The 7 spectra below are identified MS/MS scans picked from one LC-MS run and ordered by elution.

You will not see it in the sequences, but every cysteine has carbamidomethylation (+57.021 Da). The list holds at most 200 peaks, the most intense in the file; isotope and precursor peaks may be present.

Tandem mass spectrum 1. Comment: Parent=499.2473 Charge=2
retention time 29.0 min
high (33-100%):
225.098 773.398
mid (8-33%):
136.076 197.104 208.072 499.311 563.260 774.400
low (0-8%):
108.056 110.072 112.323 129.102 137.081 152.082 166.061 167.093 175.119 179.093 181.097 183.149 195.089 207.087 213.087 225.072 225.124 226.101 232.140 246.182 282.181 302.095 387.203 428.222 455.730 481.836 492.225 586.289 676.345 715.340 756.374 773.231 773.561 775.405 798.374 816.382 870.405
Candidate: SHPLAMEGR [very strong]
Peak labels:
  773.398 y7
  225.098 b2
  774.400 y7+i
  197.104 a2
  563.260 y5
  387.203 y7^2
  232.140 y2
  676.345 y6
  110.072 imm(H)
  756.374 y7-17
  207.087 b2-18
  226.101 b2+i
  175.119 y1
  282.181 int PLA
  492.225 y4
  775.405 y7+2i
  455.730 y8^2

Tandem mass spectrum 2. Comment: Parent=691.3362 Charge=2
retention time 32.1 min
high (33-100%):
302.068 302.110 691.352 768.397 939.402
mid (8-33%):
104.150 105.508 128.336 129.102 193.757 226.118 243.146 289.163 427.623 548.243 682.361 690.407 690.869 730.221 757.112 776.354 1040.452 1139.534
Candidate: NKTVYLDGSDNR [strong]
Peak labels:
  243.146 b2
  1139.534 y10
  548.243 y5
  776.354 y7
  226.118 b2-17
  289.163 y2

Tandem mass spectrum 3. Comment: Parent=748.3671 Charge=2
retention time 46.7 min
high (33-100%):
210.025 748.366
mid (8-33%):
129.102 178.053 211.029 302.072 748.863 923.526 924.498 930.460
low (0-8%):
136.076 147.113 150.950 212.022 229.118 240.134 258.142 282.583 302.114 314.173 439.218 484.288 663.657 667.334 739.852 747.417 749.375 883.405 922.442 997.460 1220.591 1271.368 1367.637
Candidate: KNQEITDIDYEK [strong]
Peak labels:
  748.366 precursor^2
  129.102 y1-18
  748.863 precursor^2+i
  147.113 y1
  439.218 y3
  883.405 y7
  667.334 y5
  739.852 precursor-17^2
  136.076 imm(Y)
  1367.637 y11
  1220.591 b10
  258.142 y2-18

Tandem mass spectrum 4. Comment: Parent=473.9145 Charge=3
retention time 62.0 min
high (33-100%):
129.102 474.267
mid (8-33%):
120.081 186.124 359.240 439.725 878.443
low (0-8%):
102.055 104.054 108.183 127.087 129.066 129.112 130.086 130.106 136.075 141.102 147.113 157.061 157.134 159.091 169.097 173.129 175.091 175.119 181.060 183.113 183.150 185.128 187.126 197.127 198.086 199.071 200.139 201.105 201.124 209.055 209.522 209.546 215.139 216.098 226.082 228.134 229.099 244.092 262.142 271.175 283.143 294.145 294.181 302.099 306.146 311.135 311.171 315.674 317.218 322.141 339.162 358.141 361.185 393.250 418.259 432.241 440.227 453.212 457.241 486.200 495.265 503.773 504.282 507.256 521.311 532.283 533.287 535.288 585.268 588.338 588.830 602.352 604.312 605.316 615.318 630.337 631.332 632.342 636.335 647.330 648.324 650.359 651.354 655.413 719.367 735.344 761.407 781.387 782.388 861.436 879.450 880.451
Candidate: ENLGKPMEQVFK [very strong]
Peak labels:
  129.102 y1-18
  878.443 y7
  439.725 y7^2
  120.081 imm(F)
  294.181 y2
  879.450 y7+i
  147.113 y1
  226.082 b2-18
  504.282 y4-17
  102.055 a1
  532.283 y9^2
  393.250 y3
  130.086 y1-17
  585.268 int PMEQV
  440.227 y7^2+i
  311.171 b6-18^2
  244.092 b2
  130.106 y1-18+i
  358.141 int PME
  503.773 y8^2
  632.342 y5-18
  521.311 y4
  781.387 y6
  104.054 imm(M)
  486.200 int PMEQ
  588.830 y10^2
  197.127 y3^2
  782.388 y6+i
  880.451 y7+2i
  495.265 y8-17^2
  339.162 b3-18
  216.098 a2

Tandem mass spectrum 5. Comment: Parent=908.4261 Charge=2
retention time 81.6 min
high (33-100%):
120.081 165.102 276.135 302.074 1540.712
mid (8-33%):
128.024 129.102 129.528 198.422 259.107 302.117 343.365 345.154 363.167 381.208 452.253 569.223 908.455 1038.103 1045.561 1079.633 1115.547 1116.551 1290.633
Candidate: FQSYSSYSDSLVAYAK [strong]
Peak labels:
  276.135 b2
  120.081 imm(F)
  1540.712 y14
  259.107 b2-17
  1290.633 y12
  363.167 b3
  452.253 y4
  129.102 y1-18
  1116.551 y10
  345.154 b3-18
  381.208 y3

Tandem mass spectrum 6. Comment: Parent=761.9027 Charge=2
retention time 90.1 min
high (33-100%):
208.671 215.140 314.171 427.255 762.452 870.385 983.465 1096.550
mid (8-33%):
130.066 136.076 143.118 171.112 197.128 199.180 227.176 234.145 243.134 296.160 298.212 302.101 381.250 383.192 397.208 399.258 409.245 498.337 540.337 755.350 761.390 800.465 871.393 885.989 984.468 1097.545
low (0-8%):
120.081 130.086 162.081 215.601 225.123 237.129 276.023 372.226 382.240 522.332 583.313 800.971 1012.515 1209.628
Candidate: AIELLSDYLETQK [strong]
Peak labels:
  983.465 y8
  314.171 b3
  427.255 b4
  1096.550 y9
  215.140 int IE-28
  199.180 int LL-28
  243.134 int IE
  984.468 y8+i
  296.160 b3-18
  540.337 b5
  227.176 int LL
  409.245 b4-18
  1097.545 y9+i
  136.076 imm(Y)
  399.258 a4
  522.332 b5-18
  1209.628 y10
  130.086 y1-17
  225.123 int IE-18

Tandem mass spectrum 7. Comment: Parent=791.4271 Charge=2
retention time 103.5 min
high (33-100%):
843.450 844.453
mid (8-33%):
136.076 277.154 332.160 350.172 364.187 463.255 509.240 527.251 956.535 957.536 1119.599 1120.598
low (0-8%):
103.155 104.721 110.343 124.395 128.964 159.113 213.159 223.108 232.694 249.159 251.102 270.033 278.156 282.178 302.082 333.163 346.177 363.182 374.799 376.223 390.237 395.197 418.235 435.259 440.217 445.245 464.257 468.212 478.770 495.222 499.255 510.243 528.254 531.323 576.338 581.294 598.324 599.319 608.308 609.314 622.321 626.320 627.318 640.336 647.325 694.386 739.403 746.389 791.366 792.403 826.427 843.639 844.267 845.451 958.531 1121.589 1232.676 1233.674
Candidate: VSYLYIPVGNLGMR [strong]
Peak labels:
  843.450 y8
  844.453 y8+i
  136.076 imm(Y)
  1119.599 y10
  332.160 b3-18
  956.535 y9
  350.172 b3
  527.251 int SYLY
  1120.598 y10+i
  277.154 int YL
  364.187 int SYL
  463.255 b4
  957.536 y9+i
  249.159 int YL-28
  440.217 int YLY
  626.320 b5
  598.324 a5
  608.308 b5-18
  346.177 int SYL-18
  845.451 y8+2i
  251.102 int SY
  1232.676 y11
  435.259 a4
  647.325 y6
  528.254 int SYLY+i
  826.427 y8-17
  445.245 b4-18
  1233.674 y11+i
  464.257 b4+i
  739.403 b6
  390.237 int LYI
  333.163 b3-18+i
  627.318 b5+i
  278.156 int YL+i
  159.113 a2
  223.108 int SY-28
  478.770 y9^2
  609.314 b5-18+i
  746.389 y7
  363.182 y3

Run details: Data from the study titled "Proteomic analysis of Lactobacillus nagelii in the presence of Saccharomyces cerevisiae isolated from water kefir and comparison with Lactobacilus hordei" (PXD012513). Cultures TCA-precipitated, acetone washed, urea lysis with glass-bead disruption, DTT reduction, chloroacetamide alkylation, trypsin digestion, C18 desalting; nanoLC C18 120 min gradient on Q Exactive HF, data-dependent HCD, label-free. Conditions of this sample: organism: Liquorilactobacillus hordei; strain: TMW 1.1822; material: whole culture cells; treatment: none (single culture); time: 10 hour; medium: water kefir medium. Protease: trypsin. Run on Q Exactive HF, fragmented with HCD.